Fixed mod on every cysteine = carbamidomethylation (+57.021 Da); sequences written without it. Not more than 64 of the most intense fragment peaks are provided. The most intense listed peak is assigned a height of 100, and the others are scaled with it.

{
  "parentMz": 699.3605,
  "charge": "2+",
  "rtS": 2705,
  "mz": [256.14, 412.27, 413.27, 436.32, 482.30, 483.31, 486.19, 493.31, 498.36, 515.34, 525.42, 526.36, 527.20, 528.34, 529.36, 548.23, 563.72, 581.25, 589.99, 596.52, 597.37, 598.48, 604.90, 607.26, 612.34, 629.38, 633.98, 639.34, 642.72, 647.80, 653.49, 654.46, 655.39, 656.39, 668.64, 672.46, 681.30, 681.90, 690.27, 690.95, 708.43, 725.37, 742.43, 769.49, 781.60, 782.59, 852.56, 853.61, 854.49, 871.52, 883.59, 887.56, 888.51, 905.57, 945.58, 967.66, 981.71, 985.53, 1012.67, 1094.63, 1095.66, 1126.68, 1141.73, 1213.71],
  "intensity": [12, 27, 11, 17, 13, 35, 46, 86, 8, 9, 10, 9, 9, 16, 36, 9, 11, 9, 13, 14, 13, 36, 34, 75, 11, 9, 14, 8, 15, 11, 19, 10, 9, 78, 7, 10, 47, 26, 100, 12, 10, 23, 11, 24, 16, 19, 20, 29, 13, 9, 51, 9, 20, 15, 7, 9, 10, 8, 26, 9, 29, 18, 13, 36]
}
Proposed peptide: LASNENLYGPSPK[+8.0142] (high)
PTMs: a heavy SILAC label on K13 | Theoretical neutral mass: 1396.7078 Da | Precursor error: -1.0 ppm | Matched intensity: 49% | Bond coverage: 8 of 12 | Organism: Staphylococcus aureus
Peak annotations: 436.32 y(4); 493.31 y(5) +G; 656.39 y(6) +Y; 769.49 y(7) +L; 883.59 y(8) +N; 1012.67 y(9) +E; 1126.68 y(10) +N; 1213.71 y(11) +S; 607.26 y(11)²⁺; 515.34 b(5); 629.38 b(6) +N; 742.43 b(7) +L; 905.57 b(8) +Y; 639.34 y(6)-NH3; 598.48 y(11)-H2O²⁺; 498.36 b(5)-NH3; 612.34 b(6)-NH3; 725.37 b(7)-NH3; 887.56 b(8)-H2O; 888.51 b(8)-NH3; 945.58 b(9)-NH3; 690.27 precursor-H2O²⁺

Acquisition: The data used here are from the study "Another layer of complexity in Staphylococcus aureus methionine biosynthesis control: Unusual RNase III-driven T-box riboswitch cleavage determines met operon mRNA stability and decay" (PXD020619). Biological source: Staphylococcus aureus subsp. aureus str. Newman. Digestion: trypsin. The fragmentation method was CID. Expect fragment mass errors of up to 0.5 m/z.